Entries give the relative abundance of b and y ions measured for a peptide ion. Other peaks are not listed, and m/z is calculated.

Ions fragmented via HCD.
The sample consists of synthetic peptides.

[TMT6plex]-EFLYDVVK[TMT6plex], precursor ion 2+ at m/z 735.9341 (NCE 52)
    359.213   999 b1
    376.276   200 y1
    475.344   80 y2
    506.281   410 b2
    574.413   30 y3
    619.365   120 b3
    689.440   20 y4
    782.429   30 b4
    897.456   120 b5

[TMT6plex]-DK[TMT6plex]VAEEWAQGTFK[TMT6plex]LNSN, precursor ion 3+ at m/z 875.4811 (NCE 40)
    133.061   60 y1
    220.093   60 y2
    334.136   20 y3
    345.197   300 b1
    351.731   160 b2++
    401.265   200 b3++
    436.784   290 b4++
    501.305   609 b5++
    565.827   999 b6++
    658.866   270 b7++
    694.385   170 b8++
    702.455   110 b2
    758.414   70 b9++
    786.925   30 b10++
    801.523   80 b3
    804.478   70 y5
    837.449   20 b11++
    872.561   80 b4
    951.546   40 y6
    1001.603   120 b5
    1052.594   20 y7
    1089.612   20 b13++
    1109.615   60 y8
    1130.646   160 b6
    1237.674   20 y9
    1308.711   20 y10
    1316.725   40 b7
    1387.762   30 b8
    1494.790   10 y11

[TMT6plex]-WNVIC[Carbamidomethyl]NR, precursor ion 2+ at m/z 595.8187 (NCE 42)
    175.119   699 y1
    289.162   180 y2
    416.250   300 b1
    449.193   170 y3
    530.292   999 b2
    562.277   150 y4
    629.361   749 b3
    661.345   110 y5
    742.445   190 b4
    775.388   230 y6
    902.476   30 b5

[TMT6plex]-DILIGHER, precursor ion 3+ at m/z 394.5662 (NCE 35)
    175.119   230 y1
    221.114   190 y3++
    249.625   110 y4++
    304.162   110 y2
    306.167   30 y5++
    345.197   539 b1
    441.220   130 y3
    458.281   999 b2
    498.242   799 y4
    571.365   629 b3
    611.326   300 y5
    684.449   20 b4
    724.410   20 y6
    741.471   30 b5

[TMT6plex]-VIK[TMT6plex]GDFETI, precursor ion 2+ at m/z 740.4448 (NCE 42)
    132.102   40 y1
    233.150   70 y2
    329.239   519 b1
    428.805   30 b4++
    442.323   240 b2
    486.318   999 b5++
    559.852   90 b6++
    624.374   180 b7++
    674.897   20 b8++
    971.629   40 b5
    1038.567   50 y7
    1151.651   40 y8

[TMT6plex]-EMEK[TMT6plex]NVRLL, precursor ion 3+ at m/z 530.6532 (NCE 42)
    132.102   102 y1
    245.186   112 y2
    359.213   418 b1
    401.287   82 y3
    486.332   153 y6++
    488.781   591 b4++
    490.253   245 b2
    500.355   92 y4
    545.802   999 b5++
    550.853   41 y7++
    595.336   367 b6++
    614.398   82 y5
    616.373   214 y8++
    619.296   184 b3
    1090.597   10 b5
    1231.739   10 y8

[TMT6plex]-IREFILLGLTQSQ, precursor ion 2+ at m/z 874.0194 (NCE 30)
    147.076   270 y1
    234.108   559 y2
    343.254   80 b1
    362.167   170 y3
    463.215   160 y4
    499.355   40 b2
    501.321   90 b6++
    557.863   170 b7++
    586.374   270 b8++
    628.398   50 b3
    633.320   90 y6
    642.916   420 b9++
    693.440   569 b10++
    746.404   80 y7
    757.469   999 b11++
    775.466   50 b4
    800.985   629 b12++
    859.488   70 y8
    888.550   190 b5
    1001.635   280 b6
    1114.719   350 b7
    1171.740   230 b8
    1284.824   340 b9
    1385.872   280 b10
    1513.930   160 b11
    1600.962   50 b12

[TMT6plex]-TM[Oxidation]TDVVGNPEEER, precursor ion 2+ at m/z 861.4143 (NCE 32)
    175.119   759 y1
    304.162   759 y2
    331.218   450 b1
    433.204   390 y3
    478.253   120 b2
    562.247   20 y4
    579.301   70 b3
    659.299   400 y5
    694.328   529 b4
    773.342   100 y6
    793.396   280 b5
    830.364   490 y7
    892.465   280 b6
    929.432   330 y8
    949.486   100 b7
    1028.501   999 y9
    1063.529   430 b8
    1143.528   360 y10
    1244.575   230 y11
    1289.625   80 b10
    1391.611   80 y12
    1418.667   110 b11
    1547.710   100 b12

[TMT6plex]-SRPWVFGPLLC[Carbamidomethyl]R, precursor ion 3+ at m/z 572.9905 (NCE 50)
    175.119   999 y1
    237.155   63 b2++
    285.682   63 b3++
    317.202   317 b1
    335.150   174 y2
    378.721   206 b4++
    448.234   238 y3
    473.303   143 b2
    501.790   238 b6++
    530.300   523 b7++
    561.318   190 y4
    570.356   79 b3
    578.827   95 b8++
    658.370   190 y5
    715.392   254 y6
    756.435   111 b4
    855.504   79 b5
    862.460   254 y7
    961.529   95 y8
    1002.572   48 b6
    1059.594   174 b7
    1147.608   32 y9
    1244.661   63 y10

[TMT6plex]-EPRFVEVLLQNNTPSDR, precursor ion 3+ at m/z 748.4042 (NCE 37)
    175.119   949 y1
    290.146   50 y2
    306.687   300 b3++
    359.213   559 b1
    429.755   60 b5++
    474.231   599 y4
    494.277   709 b6++
    543.811   509 b7++
    575.278   180 y5
    600.353   999 b8++
    656.895   490 b9++
    689.321   170 y6
    720.924   420 b10++
    777.946   300 b11++
    803.364   519 y7
    834.967   200 b12++
    885.491   150 b13++
    931.423   390 y8
    934.017   80 b14++
    943.000   529 y16++
    987.546   140 b6
    1035.047   150 b16++
    1086.615   130 b7
    1157.591   140 y10
    1199.699   130 b8

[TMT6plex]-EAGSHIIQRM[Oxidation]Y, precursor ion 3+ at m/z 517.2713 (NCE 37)
    182.081   10 y1
    356.185   370 b5++
    359.213   70 b1
    412.727   90 b6++
    430.250   50 b2
    469.269   30 b7++
    485.218   20 y3
    487.271   210 b3
    533.298   30 b8++
    574.303   999 b4
    613.276   90 y4
    711.362   300 b5
    726.360   250 y5
    824.446   30 b6
    839.444   100 y6

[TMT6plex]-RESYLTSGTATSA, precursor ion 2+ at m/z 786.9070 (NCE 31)
    177.087   250 y2
    278.135   150 y3
    349.172   30 y4
    386.271   50 b1
    490.274   80 b6++
    507.241   20 y6
    515.314   50 b2
    533.790   60 b7++
    562.301   140 b8++
    594.273   20 y7
    602.346   30 b3
    612.825   659 b9++
    648.343   929 b10++
    695.321   30 y8
    698.867   999 b11++
    742.383   400 b12++
    765.409   140 b4
    878.493   120 b5
    979.541   80 b6
    1066.573   50 b7
    1123.594   60 b8
    1224.642   80 b9
    1295.679   150 b10
    1396.727   50 b11

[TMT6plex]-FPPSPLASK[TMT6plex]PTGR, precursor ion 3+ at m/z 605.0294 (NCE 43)
    175.119   310 y1
    232.140   40 y2
    333.188   20 y3
    377.239   999 b1
    394.253   20 y5++
    430.241   290 y4
    437.769   50 y6++
    473.288   80 y7++
    474.291   110 b2
    529.830   60 y8++
    571.344   10 b3
    578.356   430 y9++
    621.872   180 y10++
    658.376   260 b4
    670.398   390 y11++
    692.424   30 b9++
    718.925   480 y12++
    787.499   30 y5
    868.513   10 b6
    874.531   80 y6
    945.568   90 y7
    1058.652   40 y8
    1155.705   120 y9
    1242.737   70 y10
    1339.790   90 y11
    1436.842   10 y12